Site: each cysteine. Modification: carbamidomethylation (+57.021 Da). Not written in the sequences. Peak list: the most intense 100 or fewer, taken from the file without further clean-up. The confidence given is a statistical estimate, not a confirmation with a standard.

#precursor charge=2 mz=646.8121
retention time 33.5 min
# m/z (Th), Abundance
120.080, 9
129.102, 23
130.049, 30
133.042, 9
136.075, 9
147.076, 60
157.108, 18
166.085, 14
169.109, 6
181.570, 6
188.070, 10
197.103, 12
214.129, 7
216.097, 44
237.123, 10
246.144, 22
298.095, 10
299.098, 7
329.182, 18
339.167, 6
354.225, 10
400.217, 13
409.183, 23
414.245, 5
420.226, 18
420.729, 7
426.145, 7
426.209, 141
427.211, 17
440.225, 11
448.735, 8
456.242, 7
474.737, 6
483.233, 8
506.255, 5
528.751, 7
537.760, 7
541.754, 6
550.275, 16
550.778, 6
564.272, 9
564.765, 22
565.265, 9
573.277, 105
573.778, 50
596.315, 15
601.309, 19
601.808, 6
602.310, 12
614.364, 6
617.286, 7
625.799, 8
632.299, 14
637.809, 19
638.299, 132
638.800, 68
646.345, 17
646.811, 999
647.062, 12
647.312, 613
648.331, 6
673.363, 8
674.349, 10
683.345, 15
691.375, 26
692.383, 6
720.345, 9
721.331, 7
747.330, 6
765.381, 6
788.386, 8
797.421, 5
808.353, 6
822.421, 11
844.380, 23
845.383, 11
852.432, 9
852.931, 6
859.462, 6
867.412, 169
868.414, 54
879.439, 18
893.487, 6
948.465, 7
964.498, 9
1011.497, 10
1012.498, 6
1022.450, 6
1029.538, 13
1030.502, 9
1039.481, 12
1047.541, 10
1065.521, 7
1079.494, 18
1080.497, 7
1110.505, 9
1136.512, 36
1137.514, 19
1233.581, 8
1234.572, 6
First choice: RGPDGLSRGCAF 99%
Modified residues: only the fixed ones
Chemical formula: C53H85N19O17S
Precursor mass error: +0.4 ppm
Backbone bonds with an ion: 10 of 11
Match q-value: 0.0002
Order not fixed by the main ion series: P3-D4
Annotated peaks:
- F immonium, 120.08
- C(cam) immonium, 133.04
- y1, 166.09
- b2-NH3, 197.10
- b2, 214.13
- y2, 237.12
- b4-NH3, 409.18
- internal-GLSR, 414.25
- b8 2+, 420.23
- b8 2+ isotope, 420.73
- b4, 426.21
- b4 isotope, 427.21
- b9-NH3 2+, 440.23
- b9 2+, 448.74
- b5, 483.23
- b10 2+, 528.75
- b11 2+, 564.27
- b6, 596.32
- p-H2O 2+, 637.81
- p-NH3 2+, 638.30
- p-NH3 2+ isotope, 638.80
- p 2+, 646.81
- p 2+ isotope, 647.31
- b7, 683.35
- b8-NH3, 822.42
- y8, 867.41
- y8 isotope, 868.41
- b9-NH3, 879.44
- b10-NH3, 1039.48
- y10, 1079.49
- y10 isotope, 1080.50
- b11-NH3, 1110.51
- y11, 1136.51
- y11 isotope, 1137.51

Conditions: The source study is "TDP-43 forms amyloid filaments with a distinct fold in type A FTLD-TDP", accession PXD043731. The specimen is from Homo sapiens. Protein cleavage by chymotrypsin. Acquisition details: instrument Orbitrap Eclipse, fragmentation HCD.